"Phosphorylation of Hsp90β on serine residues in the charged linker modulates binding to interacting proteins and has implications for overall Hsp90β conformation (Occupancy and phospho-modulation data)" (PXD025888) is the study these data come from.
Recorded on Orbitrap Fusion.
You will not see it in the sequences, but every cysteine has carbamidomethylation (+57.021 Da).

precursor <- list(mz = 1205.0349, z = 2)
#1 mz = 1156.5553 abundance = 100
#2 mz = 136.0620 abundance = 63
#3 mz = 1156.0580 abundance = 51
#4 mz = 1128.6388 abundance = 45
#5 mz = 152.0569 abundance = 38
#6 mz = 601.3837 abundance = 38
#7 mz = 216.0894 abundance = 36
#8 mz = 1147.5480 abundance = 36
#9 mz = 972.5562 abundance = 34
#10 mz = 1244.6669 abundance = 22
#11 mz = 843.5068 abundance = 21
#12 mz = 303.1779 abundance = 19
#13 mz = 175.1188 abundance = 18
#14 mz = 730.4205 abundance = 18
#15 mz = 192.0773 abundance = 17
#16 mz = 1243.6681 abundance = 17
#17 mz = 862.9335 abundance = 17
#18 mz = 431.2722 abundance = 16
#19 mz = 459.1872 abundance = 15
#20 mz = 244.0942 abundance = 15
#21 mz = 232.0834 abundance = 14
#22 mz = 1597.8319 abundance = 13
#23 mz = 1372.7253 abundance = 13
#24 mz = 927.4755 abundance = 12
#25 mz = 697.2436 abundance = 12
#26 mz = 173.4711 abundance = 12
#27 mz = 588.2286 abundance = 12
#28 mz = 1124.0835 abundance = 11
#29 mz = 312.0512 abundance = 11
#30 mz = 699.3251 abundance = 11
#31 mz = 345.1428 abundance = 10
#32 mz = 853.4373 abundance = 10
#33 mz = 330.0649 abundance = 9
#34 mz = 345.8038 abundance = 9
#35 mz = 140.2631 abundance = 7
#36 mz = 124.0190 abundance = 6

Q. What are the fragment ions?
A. 175.1188 -> y1; 303.1779 -> y2; 431.2722 -> y3; 601.3837 -> y5; 730.4205 -> y6; 843.5068 -> y7; 972.5562 -> y8; 1128.6388 -> y10; 1243.6681 -> y11; 1372.7253 -> y12; 1597.8319 -> y14; 244.0942 -> b2; 459.1872 -> b4; 588.2286 -> b5; 1156.0580 -> prec-H3PO4++; 345.1428 -> ENT internal; 1156.5553 -> prec-H3PO4++ isotope; 1244.6669 -> y11 isotope

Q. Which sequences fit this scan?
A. NENTEGS[Phospho]PQEDGVELEGLKQR, 0.98

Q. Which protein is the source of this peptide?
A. DNA topoisomerase 2-alpha (TOP2A, P11388), residues 1241 to 1261.